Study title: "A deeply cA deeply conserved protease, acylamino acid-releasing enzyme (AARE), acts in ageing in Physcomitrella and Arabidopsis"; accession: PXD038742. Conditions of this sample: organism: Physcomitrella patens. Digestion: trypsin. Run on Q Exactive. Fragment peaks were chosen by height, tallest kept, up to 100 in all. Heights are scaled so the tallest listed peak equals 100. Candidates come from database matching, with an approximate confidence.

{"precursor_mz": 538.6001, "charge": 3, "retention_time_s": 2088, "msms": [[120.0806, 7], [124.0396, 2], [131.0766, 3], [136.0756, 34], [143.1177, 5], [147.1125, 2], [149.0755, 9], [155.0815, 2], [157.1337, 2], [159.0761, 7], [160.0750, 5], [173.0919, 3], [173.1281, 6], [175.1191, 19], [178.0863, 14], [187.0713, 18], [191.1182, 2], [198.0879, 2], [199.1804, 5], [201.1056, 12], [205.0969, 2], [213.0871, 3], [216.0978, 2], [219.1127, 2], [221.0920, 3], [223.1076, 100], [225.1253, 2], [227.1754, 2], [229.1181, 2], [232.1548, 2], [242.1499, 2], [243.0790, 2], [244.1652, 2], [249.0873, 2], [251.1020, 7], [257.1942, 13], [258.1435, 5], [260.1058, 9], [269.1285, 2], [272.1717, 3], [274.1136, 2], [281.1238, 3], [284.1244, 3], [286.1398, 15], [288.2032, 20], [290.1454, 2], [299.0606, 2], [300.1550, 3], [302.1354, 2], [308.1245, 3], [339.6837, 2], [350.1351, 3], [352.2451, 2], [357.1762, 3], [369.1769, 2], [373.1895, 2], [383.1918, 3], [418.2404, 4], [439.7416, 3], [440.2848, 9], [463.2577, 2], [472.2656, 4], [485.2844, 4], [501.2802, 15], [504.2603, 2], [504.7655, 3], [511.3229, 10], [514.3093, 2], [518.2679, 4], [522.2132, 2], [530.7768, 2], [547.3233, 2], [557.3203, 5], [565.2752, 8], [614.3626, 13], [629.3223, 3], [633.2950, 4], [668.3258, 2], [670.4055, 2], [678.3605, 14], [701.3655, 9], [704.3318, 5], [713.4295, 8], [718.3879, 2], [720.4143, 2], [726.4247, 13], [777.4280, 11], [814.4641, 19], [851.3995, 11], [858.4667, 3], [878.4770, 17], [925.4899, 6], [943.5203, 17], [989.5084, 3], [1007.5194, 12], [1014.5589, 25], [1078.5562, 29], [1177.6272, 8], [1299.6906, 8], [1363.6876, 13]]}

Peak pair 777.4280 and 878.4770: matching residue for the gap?
The residue mass of threonine (T) is 101.0477, which matches the gap of 101.0490.

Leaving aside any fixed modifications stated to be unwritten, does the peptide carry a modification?
Yes. On the peptide: oxidation on M11.

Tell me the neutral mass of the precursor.
From (m/z − 1.00728) × 3 we get 1612.778 Da.

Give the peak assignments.
y1 +R 175.1191
y2 +D 290.1454
y3 +K 418.2404
y4 +M(+15.99) 565.2752
y5 +I 678.3605
y5++ 339.6837
y6 +V 777.4280
y7 +T 878.4770
y7++ 439.7416
y8 +E 1007.5194
y8++ 504.2603
y9 +A 1078.5562
y10 +V 1177.6272
y12 +GE 1363.6876
b2 +SY 251.1020
b3 +G 308.1245
y4-CH4SO 501.2802
y5-CH4SO 614.3626
y6-CH4SO 713.4295
y8-CH4SO 943.5203
y8-H2O 989.5084
y8-CH4SO++ 472.2656
y9-CH4SO 1014.5589
y9-H2O++ 530.7768
y12-CH4SO 1299.6906
a2 223.1076
int. GE-CO 159.0761
int. GE 187.0713
int. YG 221.0920
int. EV 229.1181
int. AET-H2O 284.1244
int. GEV 286.1398
int. EVA 300.1550
int. AET 302.1354
int. YGE 350.1351
int. GEVA 357.1762
immonium Y 136.0756

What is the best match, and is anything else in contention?
SYGEVAETVIM(+15.99)KDR
Estimated probability: 99%

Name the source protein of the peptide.
RRM domain-containing protein (LOC112285419, A0A7I4FC02, Physcomitrium patens), residues 28 to 41; number of other genes with the same peptide: 4.

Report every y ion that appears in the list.
y1, y2, y3, y4, y5, y6, y7, y8, y9, y10 and y12.